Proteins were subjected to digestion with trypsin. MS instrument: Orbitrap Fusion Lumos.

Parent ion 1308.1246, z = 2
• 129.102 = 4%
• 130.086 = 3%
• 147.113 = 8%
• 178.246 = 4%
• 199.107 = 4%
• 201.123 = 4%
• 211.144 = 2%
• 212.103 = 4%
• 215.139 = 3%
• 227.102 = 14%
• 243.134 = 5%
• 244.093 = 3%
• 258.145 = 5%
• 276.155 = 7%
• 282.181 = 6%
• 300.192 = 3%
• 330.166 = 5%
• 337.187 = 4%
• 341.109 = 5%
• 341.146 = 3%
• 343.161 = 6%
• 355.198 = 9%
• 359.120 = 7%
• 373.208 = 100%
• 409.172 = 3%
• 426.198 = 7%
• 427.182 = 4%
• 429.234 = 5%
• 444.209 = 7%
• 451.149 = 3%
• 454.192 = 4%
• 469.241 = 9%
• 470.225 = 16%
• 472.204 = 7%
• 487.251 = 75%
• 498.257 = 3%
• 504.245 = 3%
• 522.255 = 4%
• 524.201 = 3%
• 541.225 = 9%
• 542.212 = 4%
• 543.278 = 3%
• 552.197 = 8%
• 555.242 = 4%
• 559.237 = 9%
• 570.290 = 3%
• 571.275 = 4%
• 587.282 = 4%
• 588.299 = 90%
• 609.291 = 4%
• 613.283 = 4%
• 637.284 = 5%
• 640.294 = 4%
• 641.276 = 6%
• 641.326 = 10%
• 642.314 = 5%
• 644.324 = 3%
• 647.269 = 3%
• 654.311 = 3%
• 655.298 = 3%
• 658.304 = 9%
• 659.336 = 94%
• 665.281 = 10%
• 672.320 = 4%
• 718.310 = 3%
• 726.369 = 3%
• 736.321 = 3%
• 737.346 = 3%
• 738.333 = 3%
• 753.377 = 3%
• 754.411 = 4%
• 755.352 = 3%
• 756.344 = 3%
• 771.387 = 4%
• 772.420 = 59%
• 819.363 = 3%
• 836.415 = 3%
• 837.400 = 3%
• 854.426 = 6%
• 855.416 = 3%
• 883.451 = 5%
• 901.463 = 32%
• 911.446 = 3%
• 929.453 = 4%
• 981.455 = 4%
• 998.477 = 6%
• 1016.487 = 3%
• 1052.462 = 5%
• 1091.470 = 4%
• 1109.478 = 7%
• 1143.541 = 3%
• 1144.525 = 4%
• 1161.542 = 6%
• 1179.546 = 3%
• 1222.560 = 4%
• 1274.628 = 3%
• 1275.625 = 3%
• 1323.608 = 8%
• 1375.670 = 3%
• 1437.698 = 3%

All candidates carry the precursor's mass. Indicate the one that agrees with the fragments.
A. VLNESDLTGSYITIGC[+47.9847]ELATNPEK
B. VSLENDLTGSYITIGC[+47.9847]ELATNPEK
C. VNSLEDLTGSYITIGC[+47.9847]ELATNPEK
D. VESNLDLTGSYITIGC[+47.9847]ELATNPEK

Chosen: B (VSLENDLTGSYITIGC[+47.9847]ELATNPEK). The b and y ions that match come to 18 for A, 20 for B, 18 for C and 18 for D.

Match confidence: 0.90
Fragment matches:
373.208: y3
659.336: y6
588.299: y5
487.251: y4
772.420: y7
901.463: y8
470.225: y4-NH3
227.102: int(PE)
641.326: y6-H2O
355.198: y3-H2O
658.304: b6
469.241: y4-H2O
1323.608: y12
147.113: y1
359.120: int(END)
276.155: y2
472.204: int(LEND)
444.209: int(SLEN)
1109.478: y10
1161.542: b11-H2O
854.426: b8-H2O
998.477: b10-H2O
282.181: b3-H2O
343.161: int(NDL)
641.276: b6-NH3
330.166: int(SLE)
1052.462: y9
258.145: y2-H2O
642.314: y6-NH3
883.451: y8-H2O
243.134: int(LE)
341.109: int(END-H2O)
429.234: b4
771.387: b7
199.107: int(PE-CO)
201.123: int(SL)
1222.560: y11
640.294: b6-H2O
929.453: b9
754.411: y7-H2O
129.102: y1-H2O
1091.470: y10-H2O
212.103: int(NP)
571.275: y5-NH3
1375.670: b13-H2O
570.290: y5-H2O
855.416: b8-NH3
753.377: b7-H2O
543.278: b5
911.446: b9-H2O
1179.546: b11
1016.487: b10
341.146: int(NPE)
409.172: int(TGSY)
1275.625: b12-H2O isotope
300.192: b3
1274.628: b12-H2O
451.149: int(IGC[+47.9847]E)
215.139: int(LT)
130.086: y1-NH3
244.093: int(EN)